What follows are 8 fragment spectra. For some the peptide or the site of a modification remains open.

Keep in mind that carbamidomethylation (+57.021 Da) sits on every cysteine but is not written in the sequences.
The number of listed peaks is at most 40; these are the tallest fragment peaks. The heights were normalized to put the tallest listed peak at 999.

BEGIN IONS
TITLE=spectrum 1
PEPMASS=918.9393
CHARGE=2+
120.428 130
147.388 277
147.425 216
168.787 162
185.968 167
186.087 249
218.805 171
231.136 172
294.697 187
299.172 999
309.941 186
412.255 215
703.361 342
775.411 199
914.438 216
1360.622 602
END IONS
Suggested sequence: NALIADSDDFAPIM[Oxidation]GGGR isolated at M+1
P(correct): 50%
Could also be: none found
Fragment ions: y7 (703.361); b2 (186.087); b3 (299.172); b4 (412.255)

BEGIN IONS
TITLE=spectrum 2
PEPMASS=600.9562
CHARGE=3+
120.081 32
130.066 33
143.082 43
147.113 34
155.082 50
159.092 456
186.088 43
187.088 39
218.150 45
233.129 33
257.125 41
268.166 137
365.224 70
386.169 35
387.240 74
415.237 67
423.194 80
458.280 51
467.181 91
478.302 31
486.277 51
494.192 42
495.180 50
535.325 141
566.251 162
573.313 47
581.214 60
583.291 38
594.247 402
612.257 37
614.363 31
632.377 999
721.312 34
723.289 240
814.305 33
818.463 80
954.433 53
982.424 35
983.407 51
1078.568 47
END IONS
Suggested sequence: AANVDVEPYWPGLFAK + an aluminium ion in place of three protons (+23.958 Da) (site open)
P(correct): 90%
Could also be: none found
Fragment ions: y1 (147.113); y2 (218.150); y4 (478.302); y5 (535.325); y5(2+) (268.166); y6 (632.377); y7 (818.463); y9 (1078.568); b2 (143.082); b3 (257.125); b5 (495.180); b6 (594.247); b7 (723.289); b9 (983.407); a5 (467.181); a6 (566.251); int. PG (155.082); int. AN (186.088); int. PGLF (415.237); imm F (120.081); imm W (159.092)

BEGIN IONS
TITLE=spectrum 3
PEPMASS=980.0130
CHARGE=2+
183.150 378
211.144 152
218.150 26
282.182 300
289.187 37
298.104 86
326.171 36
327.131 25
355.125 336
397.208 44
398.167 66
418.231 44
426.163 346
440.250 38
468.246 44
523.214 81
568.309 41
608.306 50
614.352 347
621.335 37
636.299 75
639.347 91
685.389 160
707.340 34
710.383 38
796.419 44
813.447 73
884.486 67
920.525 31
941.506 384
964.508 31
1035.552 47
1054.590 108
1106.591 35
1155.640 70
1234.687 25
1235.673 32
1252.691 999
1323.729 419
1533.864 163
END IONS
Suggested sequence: [Formyl]-GPDQPLTRSWLRTFTR
P(correct): 40%
Could also be: none found
Fragment ions: y10 (1323.729); y12 (1533.864); b3 (298.104); b4 (426.163); b5 (523.214); b6 (636.299); a4 (398.167); a6 (608.306); int. QPLT (440.250)

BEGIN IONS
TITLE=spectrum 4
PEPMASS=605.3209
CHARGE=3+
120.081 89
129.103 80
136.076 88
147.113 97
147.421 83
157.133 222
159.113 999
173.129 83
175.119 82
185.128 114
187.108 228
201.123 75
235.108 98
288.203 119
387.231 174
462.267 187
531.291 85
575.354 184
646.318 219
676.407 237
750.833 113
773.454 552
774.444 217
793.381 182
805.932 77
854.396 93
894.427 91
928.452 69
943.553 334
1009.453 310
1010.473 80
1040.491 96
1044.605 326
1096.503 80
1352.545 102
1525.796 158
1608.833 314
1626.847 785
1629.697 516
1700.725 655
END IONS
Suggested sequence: SVTTENHTGLPTITSVR isolated at M+1
P(correct): 99%
Could also be: none found
PTMs: none
Matched intensity: 55%
Cleavages seen: 9 of 16
Fragment ions: y1 (175.119); y4 (462.267); y5 (575.354); y6 (676.407); y7 (773.454); y7(2+) (387.231); y9 (943.553); y10 (1044.605); y14 (1525.796); y15 (1626.847); b2 (187.108); b10 (1040.491); y15-H2O (1608.833); a2 (159.113); int. VT-CO (173.129); int. VT (201.123)

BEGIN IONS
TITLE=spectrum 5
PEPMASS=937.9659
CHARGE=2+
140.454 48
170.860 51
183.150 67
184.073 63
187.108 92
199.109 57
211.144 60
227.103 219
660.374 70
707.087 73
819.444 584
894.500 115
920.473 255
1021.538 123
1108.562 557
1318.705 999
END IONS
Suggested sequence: DVDPEPLSTTPSPYLSR isolated at M+1
P(correct): 90%
Could also be: none found
PTMs: none
Matched intensity: 88%
Cleavages seen: 5 of 16
Fragment ions: y7 (819.444); y8 (920.473); y9 (1021.538); y10 (1108.562); y12 (1318.705); a2 (187.108); int. PL-CO (183.150); int. TP (199.109); int. PL (211.144); int. PE (227.103)

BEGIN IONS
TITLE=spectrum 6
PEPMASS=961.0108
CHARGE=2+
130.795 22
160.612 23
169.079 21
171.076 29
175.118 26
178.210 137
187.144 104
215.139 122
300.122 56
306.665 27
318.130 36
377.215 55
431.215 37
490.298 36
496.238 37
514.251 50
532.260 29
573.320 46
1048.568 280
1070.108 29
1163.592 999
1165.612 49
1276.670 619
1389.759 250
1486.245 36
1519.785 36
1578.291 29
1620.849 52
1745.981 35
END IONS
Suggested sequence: TLSTELLN[Deamidated]STQELLTTR
P(correct): 98%
Could also be: none found
PTMs: deamidation on N8
Matched intensity: 82%
Cleavages seen: 8 of 16
Fragment ions: y1 (175.118); y3 (377.215); y4 (490.298); y9 (1048.568); y10 (1163.592); y11 (1276.670); y12 (1389.759); b2 (215.139); b5 (532.260); b5-H2O (514.251); a2 (187.144); int. STE-H2O (300.122); int. STE (318.130); int. LSTE (431.215)

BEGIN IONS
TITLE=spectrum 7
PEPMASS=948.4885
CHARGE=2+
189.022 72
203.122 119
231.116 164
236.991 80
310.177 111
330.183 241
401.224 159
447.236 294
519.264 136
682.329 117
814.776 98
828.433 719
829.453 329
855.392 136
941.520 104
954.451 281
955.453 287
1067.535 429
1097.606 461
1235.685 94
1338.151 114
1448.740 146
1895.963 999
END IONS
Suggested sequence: MVVAMEHGVIPGNLHYK isolated at M+1
P(correct): 99%
Could also be: none found
PTMs: none
Matched intensity: 69%
Cleavages seen: 9 of 16
Fragment ions: y2 (310.177); y3 (447.236); y7 (828.433); y8 (941.520); y10 (1097.606); b2 (231.116); b3 (330.183); b4 (401.224); b8 (855.392); b9 (954.451); b10 (1067.535); b14 (1448.740); a2 (203.122); int. PGNLH (519.264); int. PGNLHY (682.329); b9+i (955.453)

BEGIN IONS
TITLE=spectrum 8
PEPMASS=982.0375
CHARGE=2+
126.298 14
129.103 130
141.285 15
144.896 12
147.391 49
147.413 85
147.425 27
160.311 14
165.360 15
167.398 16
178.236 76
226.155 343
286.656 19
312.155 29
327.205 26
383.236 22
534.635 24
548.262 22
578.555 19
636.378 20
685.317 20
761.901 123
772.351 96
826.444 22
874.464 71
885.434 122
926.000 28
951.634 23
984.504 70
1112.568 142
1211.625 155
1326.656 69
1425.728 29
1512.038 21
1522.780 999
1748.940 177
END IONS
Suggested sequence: ITPKPVDVQVISHNMQR isolated at M+1
P(correct): 99%
Could also be: none found
PTMs: none
Matched intensity: 74%
Cleavages seen: 11 of 16
Fragment ions: y4 (548.262); y5 (685.317); y6 (772.351); y7 (885.434); y8 (984.504); y9 (1112.568); y10 (1211.625); y11 (1326.656); y12 (1425.728); y13 (1522.780); y13(2+) (761.901); y15(2+) (874.464); int. PK (226.155); int. PVD (312.155); int. TPK (327.205)

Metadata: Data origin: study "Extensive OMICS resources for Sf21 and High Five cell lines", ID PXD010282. The study's record names Spodoptera frugiperda and Trichoplusia ni. Digestion of the proteins employed trypsin. The software merged each recognised isotope cluster into one peak at charge 1.